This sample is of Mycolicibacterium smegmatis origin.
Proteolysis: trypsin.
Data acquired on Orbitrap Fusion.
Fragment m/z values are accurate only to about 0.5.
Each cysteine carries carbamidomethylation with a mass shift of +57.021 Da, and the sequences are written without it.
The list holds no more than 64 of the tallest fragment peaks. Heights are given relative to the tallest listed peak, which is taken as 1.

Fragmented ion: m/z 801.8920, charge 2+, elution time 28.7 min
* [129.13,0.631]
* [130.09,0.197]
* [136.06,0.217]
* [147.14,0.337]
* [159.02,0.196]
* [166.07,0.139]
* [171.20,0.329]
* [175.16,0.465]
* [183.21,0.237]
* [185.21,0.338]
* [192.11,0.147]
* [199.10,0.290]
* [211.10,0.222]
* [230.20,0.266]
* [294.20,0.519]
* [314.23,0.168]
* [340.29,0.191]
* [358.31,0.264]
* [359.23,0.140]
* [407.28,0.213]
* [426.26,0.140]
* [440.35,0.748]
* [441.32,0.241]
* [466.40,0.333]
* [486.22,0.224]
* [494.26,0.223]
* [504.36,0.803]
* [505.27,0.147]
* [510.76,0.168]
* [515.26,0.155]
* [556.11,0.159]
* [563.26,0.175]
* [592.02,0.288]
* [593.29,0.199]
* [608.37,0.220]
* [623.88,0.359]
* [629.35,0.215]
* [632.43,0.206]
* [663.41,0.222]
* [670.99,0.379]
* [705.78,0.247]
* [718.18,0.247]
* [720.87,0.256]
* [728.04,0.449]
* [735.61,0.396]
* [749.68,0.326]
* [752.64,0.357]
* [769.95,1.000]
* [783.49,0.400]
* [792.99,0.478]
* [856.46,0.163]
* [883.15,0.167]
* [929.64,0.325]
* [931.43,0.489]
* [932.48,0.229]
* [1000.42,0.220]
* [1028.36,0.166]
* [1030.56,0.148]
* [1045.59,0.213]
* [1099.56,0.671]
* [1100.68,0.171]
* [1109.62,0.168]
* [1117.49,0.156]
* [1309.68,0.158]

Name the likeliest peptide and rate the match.
VVGTHYCNPAPLM[Oxidation]K
ID confidence: 0.99
Runners-up: none found

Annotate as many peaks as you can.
{"y(4)": 504.36, "b(10)": 1099.56, "y(1)-H2O": 129.13, "y(2)": 294.20, "b(8)": 931.43, "p-H2O++": 792.99, "y(10)++": 623.88, "y(13)++": 752.64, "y(1)": 147.14, "b(8)++ or a(5)": 466.40, "a(2)": 171.20, "b(2)": 199.10, "b(8) 13C": 932.48, "y(4)-H2O": 486.22, "b(5)": 494.26, "Y immonium": 136.06, "a(6)": 629.35, "y(3)": 407.28, "b(10) 13C": 1100.68, "y(9)": 1109.62, "b(9)": 1028.36, "b(12)": 1309.68, "y(4) 13C": 505.27}

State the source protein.
3-hydroxybutyryl-CoA dehydrogenase (MSMEG_4116, A0QZR0), residues 142 to 155.

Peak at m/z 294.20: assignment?
The signal at m/z 294.20 corresponds to y(2), namely the last 2 residues (MK), charge 1+.

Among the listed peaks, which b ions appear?
b2, b5, b8, b9, b10 and b12.